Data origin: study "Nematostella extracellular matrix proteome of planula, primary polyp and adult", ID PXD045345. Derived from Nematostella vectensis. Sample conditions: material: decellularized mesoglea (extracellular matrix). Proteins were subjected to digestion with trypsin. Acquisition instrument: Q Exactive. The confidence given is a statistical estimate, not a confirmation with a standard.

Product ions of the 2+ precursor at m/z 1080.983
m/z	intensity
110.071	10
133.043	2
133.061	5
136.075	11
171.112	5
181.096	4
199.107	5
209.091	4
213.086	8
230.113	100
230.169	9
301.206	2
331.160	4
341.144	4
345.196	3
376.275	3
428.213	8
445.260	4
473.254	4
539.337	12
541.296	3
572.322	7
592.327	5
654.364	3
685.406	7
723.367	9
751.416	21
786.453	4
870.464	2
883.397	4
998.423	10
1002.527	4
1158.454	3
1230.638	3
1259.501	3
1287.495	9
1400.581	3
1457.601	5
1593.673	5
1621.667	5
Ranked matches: {"(tmt)-AGSFMC(cam)DC(cam)EIGYLPTPN": "99%"}
Calculated monoisotopic mass: 2159.9529 Da; Explained intensity: 69%; Cleavages seen: 15 of 16; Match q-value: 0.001; Specificity: one end was not made by the enzyme; Order not shown by the fragments: G2-S3
Matched peaks: {"133.061": "y1", "230.113": "y2", "331.160": "y3", "428.213": "y4", "541.296": "y5", "301.206": "b1", "445.260": "b3", "592.327": "b4", "723.367": "b5", "883.397": "b6", "998.423": "b7", "1158.454": "b8", "1287.495": "b9", "1400.581": "b10", "1457.601": "b11", "213.086": "y2-NH3", "1259.501": "a9", "171.112": "int. IG", "181.096": "int. PT-H2O", "199.107": "int. PT", "133.043": "imm. C(cam)", "136.075": "imm. Y", "230.169": "tag ion"}